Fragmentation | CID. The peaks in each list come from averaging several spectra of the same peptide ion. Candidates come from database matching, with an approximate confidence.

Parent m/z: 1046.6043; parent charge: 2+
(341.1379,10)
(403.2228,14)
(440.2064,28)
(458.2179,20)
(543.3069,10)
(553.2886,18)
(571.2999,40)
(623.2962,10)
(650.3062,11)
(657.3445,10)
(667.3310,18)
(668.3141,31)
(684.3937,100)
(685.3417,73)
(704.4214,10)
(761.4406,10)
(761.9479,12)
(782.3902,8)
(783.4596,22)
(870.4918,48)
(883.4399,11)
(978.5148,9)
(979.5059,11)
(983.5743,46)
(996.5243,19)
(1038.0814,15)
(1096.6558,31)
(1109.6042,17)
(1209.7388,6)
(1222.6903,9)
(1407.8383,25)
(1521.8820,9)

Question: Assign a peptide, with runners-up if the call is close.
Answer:
  GDVSVLNPTLIISVPAILDR	99%

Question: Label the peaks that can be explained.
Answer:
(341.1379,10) [b4-H2O]
(403.2228,14) [y3]
(440.2064,28) [b5-H2O]
(458.2179,20) [b5]
(543.3069,10) [a6]
(553.2886,18) [b6-H2O]
(571.2999,40) [b6]
(623.2962,10) [n/a]
(650.3062,11) [n/a]
(657.3445,10) [a7]
(667.3310,18) [b7-H2O]
(668.3141,31) [b7-NH3]
(684.3937,100) [y6]
(685.3417,73) [b7]
(704.4214,10) [y13^2]
(761.4406,10) [y14^2]
(761.9479,12) [y14^2 M+1]
(782.3902,8) [b8]
(783.4596,22) [y7]
(870.4918,48) [y8]
(883.4399,11) [b9]
(978.5148,9) [b10-H2O]
(979.5059,11) [n/a]
(983.5743,46) [y9]
(996.5243,19) [b10]
(1038.0814,15) [p-NH3^2]
(1096.6558,31) [y10]
(1109.6042,17) [b11]
(1209.7388,6) [y11]
(1222.6903,9) [b12]
(1407.8383,25) [y13]
(1521.8820,9) [y14]

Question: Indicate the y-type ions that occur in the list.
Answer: y3, y6, y7, y8, y9, y10, y11, y13 and y14.

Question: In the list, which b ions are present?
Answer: b5, b6, b7, b8, b9, b10, b11 and b12.

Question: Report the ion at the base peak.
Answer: Ion: y6. m/z: 684.3937. Corresponds to the last 6 residues (PAILDR), charge 1+.

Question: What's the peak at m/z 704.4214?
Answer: The peak at m/z 704.4214 is assigned to y13^2, which represents the last 13 residues (PTLIISVPAILDR), charge 2+.